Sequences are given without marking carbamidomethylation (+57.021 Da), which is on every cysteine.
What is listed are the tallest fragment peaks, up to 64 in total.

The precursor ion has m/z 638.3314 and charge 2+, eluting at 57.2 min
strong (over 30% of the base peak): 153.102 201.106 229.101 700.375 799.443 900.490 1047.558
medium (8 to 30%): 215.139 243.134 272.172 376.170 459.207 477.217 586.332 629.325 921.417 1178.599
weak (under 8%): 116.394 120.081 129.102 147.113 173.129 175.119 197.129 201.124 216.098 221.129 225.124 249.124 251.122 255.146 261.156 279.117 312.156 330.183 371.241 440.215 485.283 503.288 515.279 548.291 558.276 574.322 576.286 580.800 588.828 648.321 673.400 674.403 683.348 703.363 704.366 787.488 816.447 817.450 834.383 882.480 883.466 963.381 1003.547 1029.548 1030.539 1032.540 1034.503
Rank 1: PMFTVNTNVPR (0.99)
Formula: C56H90N16O16S
Precursor mass error: +3.2 ppm
Share of listed intensity explained: 79%
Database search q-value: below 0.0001
Source protein: Macrophage migration inhibitory factor (Mif, G3HY08)
Protein positions: 2-12
Protein's organism: Cricetulus griseus
Measured neutral mass: 1274.648 Da
Stretches of unproven order: none
Peak annotations: 175.12 (y1 +R), 272.17 (y2 +P), 371.24 (y3 +V), 485.28 (y4 +N), 586.33 (y5 +T), 700.38 (y6 +N), 799.44 (y7 +V), 900.49 (y8 +T), 1047.56 (y9 +F), 1178.60 (y10 +M), 229.10 (b2 +PM), 376.17 (b3 +F), 477.22 (b4 +T), 576.29 (b5 +V), 255.15 (y2-NH3), 683.35 (y6-NH3), 882.48 (y8-H2O), 883.47 (y8-NH3), 1029.55 (y9-H2O), 1030.54 (y9-NH3), 515.28 (y9-H2O²⁺), 580.80 (y10-H2O²⁺), 459.21 (b4-H2O), 558.28 (b5-H2O), 201.11 (a2), 548.29 (a5), 629.33 (precursor-H2O²⁺), 173.13 (internal TV-CO), 197.13 (internal VP), 201.12 (internal TV), 216.10 (internal NT), 221.13 (internal FT-CO), 249.12 (internal FT), 251.12 (internal MF-CO), 279.12 (internal MF), 120.08 (imm(F))

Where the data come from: The sample originates from Cricetulus griseus. Sample conditions: strain: CHO-K1GS (non-antibody producing); material: cell pellet; medium: CD FortiCHO with 4 mM L-glutamine; treatment: cycloheximide before harvest; dose: 100 µg/ml for 5 min; time: 96 h (exponential phase). Digestion of the proteins employed trypsin. The measurements used Orbitrap Eclipse as the mass spectrometer and HCD for fragmentation.